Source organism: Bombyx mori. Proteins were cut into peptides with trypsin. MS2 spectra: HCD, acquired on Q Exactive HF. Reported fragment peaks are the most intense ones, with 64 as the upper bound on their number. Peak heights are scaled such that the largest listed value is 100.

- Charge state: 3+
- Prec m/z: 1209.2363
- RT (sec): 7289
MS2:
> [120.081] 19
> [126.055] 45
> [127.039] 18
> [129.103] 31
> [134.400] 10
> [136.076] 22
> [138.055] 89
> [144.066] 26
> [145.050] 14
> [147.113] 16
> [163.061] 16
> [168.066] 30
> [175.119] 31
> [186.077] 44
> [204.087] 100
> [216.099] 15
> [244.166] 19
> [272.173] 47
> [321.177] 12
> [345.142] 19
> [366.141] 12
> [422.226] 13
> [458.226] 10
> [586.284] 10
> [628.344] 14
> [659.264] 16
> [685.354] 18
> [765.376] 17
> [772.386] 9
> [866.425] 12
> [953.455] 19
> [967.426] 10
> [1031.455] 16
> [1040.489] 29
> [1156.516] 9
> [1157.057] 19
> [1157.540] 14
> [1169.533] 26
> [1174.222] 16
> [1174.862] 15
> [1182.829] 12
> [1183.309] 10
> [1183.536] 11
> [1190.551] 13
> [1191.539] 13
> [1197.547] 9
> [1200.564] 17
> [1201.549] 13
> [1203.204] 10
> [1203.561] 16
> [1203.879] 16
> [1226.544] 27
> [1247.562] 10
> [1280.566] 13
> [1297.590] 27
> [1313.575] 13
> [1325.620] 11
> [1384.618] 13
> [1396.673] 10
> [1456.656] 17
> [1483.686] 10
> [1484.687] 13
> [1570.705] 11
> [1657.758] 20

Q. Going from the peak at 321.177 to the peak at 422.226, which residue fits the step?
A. The difference is 101.049, which corresponds to threonine (T), residue mass 101.048.

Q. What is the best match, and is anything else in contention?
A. SQELQVSDMTQSTTGEFVSSSVQESSTSQQTSSK [0.99]

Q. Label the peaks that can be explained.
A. F immonium at 120.08, y1-H2O at 129.10, y1 at 147.11, b2 at 216.10, y3 at 321.18, b3 at 345.14, y4 at 422.23, b4 at 458.23, b5 at 586.28, b6 at 685.35, y7 at 765.38, b7 at 772.39, y8 at 866.43, y9 at 953.46, y10 at 1040.49, y11 at 1169.53, prec-H2O+++ at 1203.20, b11 at 1247.56, y12-NH3 at 1280.57, y12 at 1297.59, y14 at 1483.69, y14 iso1 at 1484.69, y16 at 1657.76

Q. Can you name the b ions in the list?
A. b2, b3, b4, b5, b6, b7 and b11.

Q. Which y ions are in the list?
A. y1, y3, y4, y7, y8, y9, y10, y11, y12, y14 and y16.

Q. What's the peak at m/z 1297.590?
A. m/z 1297.590 is y12: the last 12 residues (QESSTSQQTSSK), charge 1+.

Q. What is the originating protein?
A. Titin (A0A8R2R2V0), residues 104 to 137; the same sequence is also encoded elsewhere (other genes: 1).